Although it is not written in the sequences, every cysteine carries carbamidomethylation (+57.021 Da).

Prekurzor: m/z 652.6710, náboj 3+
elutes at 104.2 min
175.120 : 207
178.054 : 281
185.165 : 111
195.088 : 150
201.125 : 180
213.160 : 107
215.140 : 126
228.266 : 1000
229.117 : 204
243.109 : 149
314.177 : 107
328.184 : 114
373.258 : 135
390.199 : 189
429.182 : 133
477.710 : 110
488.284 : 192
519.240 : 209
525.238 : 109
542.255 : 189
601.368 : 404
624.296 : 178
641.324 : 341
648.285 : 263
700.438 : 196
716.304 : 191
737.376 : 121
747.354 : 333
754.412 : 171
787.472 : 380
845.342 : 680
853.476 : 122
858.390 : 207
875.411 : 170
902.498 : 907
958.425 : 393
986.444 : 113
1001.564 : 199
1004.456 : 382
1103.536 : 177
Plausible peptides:
  NQADIVLVVEQVQ(deam)ENEK 99%
Molecular formula: C83H138N22O32 | Theoretical neutral mass: 1954.9848 Da | Precursor neutral mass: 1954.991 Da
Annotated peaks: 243.109: b2 | 328.184: internal DIV | 390.199: y3 | 519.240: y4 | 542.255: b5 | 624.296: b6-NH3 | 641.324: b6 | 648.285: y5 | 737.376: b7-NH3 | 747.354: y6 | 754.412: b7 | 853.476: b8 | 858.390: y7-NH3 | 875.411: y7 | 986.444: y8-H2O | 1004.456: y8

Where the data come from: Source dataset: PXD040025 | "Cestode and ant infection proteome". Organism(s): Temnothorax nylanderi. The digest was prepared with trypsin. The measurements used Q Exactive HF as the mass spectrometer and HCD for fragmentation.